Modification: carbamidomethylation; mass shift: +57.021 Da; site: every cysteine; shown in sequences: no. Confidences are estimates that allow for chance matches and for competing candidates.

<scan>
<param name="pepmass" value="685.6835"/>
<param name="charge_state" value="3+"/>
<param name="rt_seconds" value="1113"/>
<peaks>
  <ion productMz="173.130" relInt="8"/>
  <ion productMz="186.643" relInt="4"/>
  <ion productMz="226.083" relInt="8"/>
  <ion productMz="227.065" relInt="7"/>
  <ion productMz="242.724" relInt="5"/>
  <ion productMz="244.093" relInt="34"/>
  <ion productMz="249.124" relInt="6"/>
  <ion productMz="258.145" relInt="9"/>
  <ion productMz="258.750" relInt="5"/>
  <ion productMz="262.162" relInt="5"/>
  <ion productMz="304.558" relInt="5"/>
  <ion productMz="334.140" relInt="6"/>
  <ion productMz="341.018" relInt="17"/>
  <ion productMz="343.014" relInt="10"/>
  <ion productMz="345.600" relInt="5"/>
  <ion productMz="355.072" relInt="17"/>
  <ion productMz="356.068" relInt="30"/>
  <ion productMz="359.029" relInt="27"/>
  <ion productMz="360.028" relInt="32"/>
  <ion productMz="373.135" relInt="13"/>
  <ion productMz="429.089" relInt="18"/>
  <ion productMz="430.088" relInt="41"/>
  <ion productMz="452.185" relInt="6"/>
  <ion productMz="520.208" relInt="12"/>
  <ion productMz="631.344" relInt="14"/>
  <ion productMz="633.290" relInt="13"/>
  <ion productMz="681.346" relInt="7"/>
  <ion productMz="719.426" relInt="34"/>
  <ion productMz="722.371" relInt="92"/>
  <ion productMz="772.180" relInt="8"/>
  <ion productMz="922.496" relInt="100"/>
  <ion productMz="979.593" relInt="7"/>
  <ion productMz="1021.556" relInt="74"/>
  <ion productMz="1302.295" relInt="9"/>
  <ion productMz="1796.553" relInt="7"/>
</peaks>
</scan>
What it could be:
1. DQEFISNSIVSLGEFIEK	90%
Molecular formula: C92H143N21O32
Theoretical neutral mass: 2054.0208 Da
Precursor error: +3.8 ppm
Intensity explained: 53%
From protein: Outer membrane protein assembly factor BamD (bamD, O25930)
Location: 131-148
Species: Helicobacter pylori
Observed mass: 2054.029 Da
Order not shown by the fragments: D1-Q2, S6-I9, S11-L12, G13-K18
What each peak is: 722.371 is y6 | 922.496 is y8 | 1021.556 is y9 | 244.093 is b2 | 373.135 is b3 | 520.208 is b4 | 633.290 is b5 | 258.145 is y2-H2O | 226.083 is b2-H2O | 227.065 is b2-NH3 | 334.140 is internal GEF

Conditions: Experimental condition: organism: Helicobacter pylori. Digestion: trypsin.